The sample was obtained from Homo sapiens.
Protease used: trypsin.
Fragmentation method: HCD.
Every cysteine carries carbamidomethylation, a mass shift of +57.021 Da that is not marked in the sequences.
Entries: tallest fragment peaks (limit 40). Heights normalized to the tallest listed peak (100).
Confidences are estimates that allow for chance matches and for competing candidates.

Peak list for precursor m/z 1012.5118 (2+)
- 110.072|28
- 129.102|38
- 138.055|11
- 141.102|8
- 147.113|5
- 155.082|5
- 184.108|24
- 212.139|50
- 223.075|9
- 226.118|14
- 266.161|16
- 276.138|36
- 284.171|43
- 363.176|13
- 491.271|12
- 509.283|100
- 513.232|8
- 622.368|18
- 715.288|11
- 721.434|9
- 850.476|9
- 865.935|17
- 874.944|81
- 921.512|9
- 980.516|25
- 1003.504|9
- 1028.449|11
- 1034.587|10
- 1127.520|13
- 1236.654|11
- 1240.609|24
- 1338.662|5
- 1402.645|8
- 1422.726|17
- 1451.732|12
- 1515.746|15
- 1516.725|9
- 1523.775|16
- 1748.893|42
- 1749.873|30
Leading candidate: M[Oxidation]KPGATGESDLAEVLPQHK (prob. 99%)
Formula: C86H142N24O30S; Monoisotopic mass: 2023.0044 Da; Precursor mass error: +2.3 ppm; Protein: Acyl-CoA dehydrogenase family member 11 (ACAD11, Q709F0); Organism: Homo sapiens; Measured neutral mass: 2023.009 Da; Order taken from the database: M1-K2, P3-A5, G7-E8, S9-D10, P16-Q17
Annotated peaks:
509.283	y4
874.944	y17^2+
212.139	b2-CH4SO
284.171	y2
1748.893	y17
129.102	y1-H2O
276.138	b2
110.072	H immonium
980.516	parent-CH4SO^2+
622.368	y5
1422.726	y13
865.935	y17-H2O^2+
266.161	y2-H2O
1523.775	y14
1515.746	b15
226.118	internal PQ
363.176	internal PQH
1451.732	b15-CH4SO
491.271	y4-H2O
1236.654	y11
1034.587	y9
721.434	y6
921.512	y8
850.476	y7
1003.504	parent-H2O^2+
1402.645	b14
513.232	internal PGATGE
155.082	internal PG
147.113	y1